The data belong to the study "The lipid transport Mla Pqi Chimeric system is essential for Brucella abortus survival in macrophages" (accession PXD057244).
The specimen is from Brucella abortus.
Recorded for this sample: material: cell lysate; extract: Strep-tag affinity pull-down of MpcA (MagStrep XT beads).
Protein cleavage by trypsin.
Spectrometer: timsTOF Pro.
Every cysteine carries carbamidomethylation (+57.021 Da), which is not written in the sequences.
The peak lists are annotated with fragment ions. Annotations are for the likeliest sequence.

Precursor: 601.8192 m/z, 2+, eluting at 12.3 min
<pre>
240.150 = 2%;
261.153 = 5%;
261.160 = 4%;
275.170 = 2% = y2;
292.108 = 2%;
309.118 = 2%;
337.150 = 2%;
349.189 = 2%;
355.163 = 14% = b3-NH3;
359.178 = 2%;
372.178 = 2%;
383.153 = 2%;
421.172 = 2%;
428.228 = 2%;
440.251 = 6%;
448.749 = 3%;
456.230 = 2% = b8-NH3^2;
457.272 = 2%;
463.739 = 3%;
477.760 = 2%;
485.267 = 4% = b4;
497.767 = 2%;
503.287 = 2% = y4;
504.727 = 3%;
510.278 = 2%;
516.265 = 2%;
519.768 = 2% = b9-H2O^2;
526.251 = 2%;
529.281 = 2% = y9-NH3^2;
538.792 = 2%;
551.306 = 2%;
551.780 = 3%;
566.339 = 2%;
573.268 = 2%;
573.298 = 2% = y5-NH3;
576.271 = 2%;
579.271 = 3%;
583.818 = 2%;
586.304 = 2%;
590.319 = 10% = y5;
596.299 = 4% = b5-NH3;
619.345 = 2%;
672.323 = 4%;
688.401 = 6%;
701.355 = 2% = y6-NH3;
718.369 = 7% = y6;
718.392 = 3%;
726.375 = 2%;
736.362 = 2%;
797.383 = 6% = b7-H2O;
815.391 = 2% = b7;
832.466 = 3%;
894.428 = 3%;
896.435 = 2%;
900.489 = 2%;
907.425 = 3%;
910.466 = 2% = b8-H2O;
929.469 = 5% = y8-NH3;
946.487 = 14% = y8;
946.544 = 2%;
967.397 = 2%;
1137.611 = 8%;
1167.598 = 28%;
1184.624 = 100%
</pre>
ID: QKDLQSDLQK
Reliability: 90%
Modified residues: none | Theoretical neutral mass: 1201.6303 Da | Precursor error: -5.3 ppm | Backbone bonds with an ion: 6 of 9 | Taxon: Brucella abortus | Residues whose order the peaks leave open: Q1-K2, D3-L4, Q9-K10